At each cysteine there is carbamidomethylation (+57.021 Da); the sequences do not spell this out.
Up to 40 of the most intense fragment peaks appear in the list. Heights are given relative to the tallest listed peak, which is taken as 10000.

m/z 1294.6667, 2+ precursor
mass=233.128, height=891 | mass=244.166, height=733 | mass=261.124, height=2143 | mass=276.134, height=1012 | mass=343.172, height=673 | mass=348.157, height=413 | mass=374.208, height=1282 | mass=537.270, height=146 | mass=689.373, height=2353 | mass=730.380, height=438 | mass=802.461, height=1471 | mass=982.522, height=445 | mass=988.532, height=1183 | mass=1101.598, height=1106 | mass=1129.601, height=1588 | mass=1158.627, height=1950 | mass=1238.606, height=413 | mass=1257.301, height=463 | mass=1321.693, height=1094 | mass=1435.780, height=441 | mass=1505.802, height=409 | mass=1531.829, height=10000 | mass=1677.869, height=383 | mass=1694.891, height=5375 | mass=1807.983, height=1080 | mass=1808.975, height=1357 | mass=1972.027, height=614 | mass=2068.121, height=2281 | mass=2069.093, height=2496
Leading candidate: FQGTSPYIYPLYGLGELPQAFAR
Conf.: near certain, 99%
Alternatives: -
Modified residues: none
Chemical formula: C124H178N28O33
Calculated monoisotopic mass: 2587.3111 Da
Cleavages seen: 9 of 22
Protein match: Guanosine nucleotide diphosphate dissociation inhibitor 2 (GDI2, O24653)
Order taken from the database: F1-Q2, G3-Y7, P10-L11, L14-E16, P18-R23
Ions assigned:
233.128 PY-CO internal
261.124 PY internal
276.134 b(2)
348.157 SPY internal
374.208 PYI internal
537.270 PYIY internal
689.373 y(6)
802.461 y(7)
1101.598 y(10)
1158.627 y(11)
1321.693 y(12)
1531.829 y(14)
1677.869 y(15)-NH3
1694.891 y(15)
1807.983 y(16)
1808.975 y(16) isotope

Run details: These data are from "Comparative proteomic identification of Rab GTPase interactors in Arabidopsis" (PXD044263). organism=Arabidopsis thaliana. Experimental condition: strain: Col-0; material: roots; treatment: naphthyl acetic acid; dose: 5 µM; time: 3 days after treatment (17 days growth); medium: 0.3x Murashige and Skoog, 1% sucrose, liquid; extract: anti-GFP co-immunoprecipitation of crosslinked microsomes. Protein digestion was performed with trypsin. Mass spectrometer used: Q Exactive.